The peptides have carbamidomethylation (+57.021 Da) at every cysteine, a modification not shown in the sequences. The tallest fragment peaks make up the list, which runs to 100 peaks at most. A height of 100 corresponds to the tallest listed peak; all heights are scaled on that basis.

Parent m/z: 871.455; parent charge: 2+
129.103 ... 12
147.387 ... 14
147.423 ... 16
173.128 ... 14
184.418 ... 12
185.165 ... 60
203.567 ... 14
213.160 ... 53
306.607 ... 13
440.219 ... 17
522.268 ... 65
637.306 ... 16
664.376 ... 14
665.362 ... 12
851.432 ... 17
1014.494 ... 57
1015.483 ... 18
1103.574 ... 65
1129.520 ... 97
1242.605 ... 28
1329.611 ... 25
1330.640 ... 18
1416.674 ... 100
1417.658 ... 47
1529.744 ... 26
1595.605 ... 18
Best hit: LVISSLDYTLDSYPR
Certainty: very high
PTMs: none; Calculated mass: 1740.8934 Da; Cleavages seen: 8 of 14; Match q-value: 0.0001; Protein's organism: Trichoplusia ni
Peaks accounted for: [(185.165, "a2"), (213.160, "b2"), (522.268, "y4"), (637.306, "y5"), (851.432, "y7"), (1014.494, "y8"), (1129.520, "y9"), (1242.605, "y10"), (1416.674, "y12"), (1529.744, "y13")]

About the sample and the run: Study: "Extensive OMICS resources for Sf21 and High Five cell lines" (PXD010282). The study's record names Spodoptera frugiperda and Trichoplusia ni. Sample conditions: strain: High Five; material: cells; extract: tryptic peptides, high pH reversed-phase prefractionated; method: MaxQuant Andromeda peak list, HCD FTMS. The proteins were cleaved with trypsin. Note that fragments of known charge are reported as if singly charged.